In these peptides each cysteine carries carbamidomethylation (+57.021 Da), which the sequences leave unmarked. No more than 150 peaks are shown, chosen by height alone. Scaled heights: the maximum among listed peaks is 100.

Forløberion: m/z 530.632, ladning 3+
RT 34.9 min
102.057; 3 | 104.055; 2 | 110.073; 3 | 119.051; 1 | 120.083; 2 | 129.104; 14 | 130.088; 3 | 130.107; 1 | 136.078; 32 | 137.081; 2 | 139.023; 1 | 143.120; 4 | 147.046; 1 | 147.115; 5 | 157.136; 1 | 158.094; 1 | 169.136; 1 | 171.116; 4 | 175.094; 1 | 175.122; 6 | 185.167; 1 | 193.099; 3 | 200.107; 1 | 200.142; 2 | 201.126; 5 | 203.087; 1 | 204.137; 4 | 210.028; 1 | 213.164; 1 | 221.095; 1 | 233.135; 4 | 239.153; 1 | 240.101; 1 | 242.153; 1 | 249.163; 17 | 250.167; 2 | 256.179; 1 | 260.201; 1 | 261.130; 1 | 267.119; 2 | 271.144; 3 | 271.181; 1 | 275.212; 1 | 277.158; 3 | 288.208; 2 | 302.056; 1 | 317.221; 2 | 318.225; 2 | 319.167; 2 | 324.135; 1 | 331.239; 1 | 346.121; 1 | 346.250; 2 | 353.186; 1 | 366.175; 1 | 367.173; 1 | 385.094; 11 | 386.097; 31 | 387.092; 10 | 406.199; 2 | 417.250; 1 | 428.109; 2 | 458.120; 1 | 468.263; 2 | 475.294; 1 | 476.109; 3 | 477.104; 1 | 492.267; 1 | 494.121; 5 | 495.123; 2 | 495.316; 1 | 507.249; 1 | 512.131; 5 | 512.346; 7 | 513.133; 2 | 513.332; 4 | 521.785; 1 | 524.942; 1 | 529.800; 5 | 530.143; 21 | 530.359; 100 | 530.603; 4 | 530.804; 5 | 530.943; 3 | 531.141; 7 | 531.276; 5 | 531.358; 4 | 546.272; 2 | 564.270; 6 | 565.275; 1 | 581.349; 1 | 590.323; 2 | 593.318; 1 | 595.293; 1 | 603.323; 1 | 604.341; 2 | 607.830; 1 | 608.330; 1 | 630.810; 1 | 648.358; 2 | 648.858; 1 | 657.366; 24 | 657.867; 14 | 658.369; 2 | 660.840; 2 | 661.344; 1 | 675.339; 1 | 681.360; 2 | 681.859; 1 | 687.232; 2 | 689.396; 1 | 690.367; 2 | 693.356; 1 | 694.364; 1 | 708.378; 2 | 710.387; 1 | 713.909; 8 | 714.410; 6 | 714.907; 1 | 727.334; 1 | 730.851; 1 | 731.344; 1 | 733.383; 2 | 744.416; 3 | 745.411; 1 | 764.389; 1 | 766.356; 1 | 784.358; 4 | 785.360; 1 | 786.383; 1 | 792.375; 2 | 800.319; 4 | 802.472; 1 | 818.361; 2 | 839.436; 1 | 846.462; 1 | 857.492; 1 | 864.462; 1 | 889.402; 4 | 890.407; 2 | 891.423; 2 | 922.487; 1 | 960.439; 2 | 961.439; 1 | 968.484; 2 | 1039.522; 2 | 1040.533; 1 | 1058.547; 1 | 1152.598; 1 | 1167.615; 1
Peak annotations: 102.057 imm E, 129.104 y1-H2O, 130.088 y1-NH3, 130.107 y1-H2O iso1, 136.078 imm Y, 137.081 imm Y iso1, 147.115 y1, 249.163 a2, 250.167 a2 iso1, 275.212 y2, 277.158 b2, 346.250 y3, 468.263 int(VRPD), 475.294 y4, 604.341 y5, 607.830 y10^2, 608.330 y10^2 iso1, 648.358 y11-H2O^2, 648.858 y11-H2O^2 iso1, 657.366 y11^2, 657.867 y11^2 iso1, 658.369 y11^2 iso2, 713.909 y12^2, 714.410 y12^2 iso1, 714.907 y12^2 iso2, 733.383 y6, 744.416 b6, 846.462 y7, 857.492 b7, 1058.547 y9
Best candidate: YIVRPDIEEEAKK
Certainty: confident
Modifications: none
Molecular formula: C71H116N18O23
Share of listed intensity explained: 29%
Backbone bonds with an ion: 11 of 12
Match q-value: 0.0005
Source protein: Small ribosomal subunit protein bS6 (rpsF, A0A1D2L7S2)
Position in protein: 8-20
Observed mass: 1588.874 Da
Termini: one end was not made by the enzyme
Order not shown by the fragments: P5-D6

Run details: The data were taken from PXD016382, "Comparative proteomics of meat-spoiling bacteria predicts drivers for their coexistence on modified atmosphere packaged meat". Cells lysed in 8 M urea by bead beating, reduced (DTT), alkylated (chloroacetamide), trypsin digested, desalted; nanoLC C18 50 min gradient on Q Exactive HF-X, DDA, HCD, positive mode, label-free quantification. Conditions of this sample: material: bacterial cells; medium: meat simulation medium; time: exponential growth phase. Proteolysis: trypsin. MS instrument: Q Exactive HF-X | fragmentation: HCD.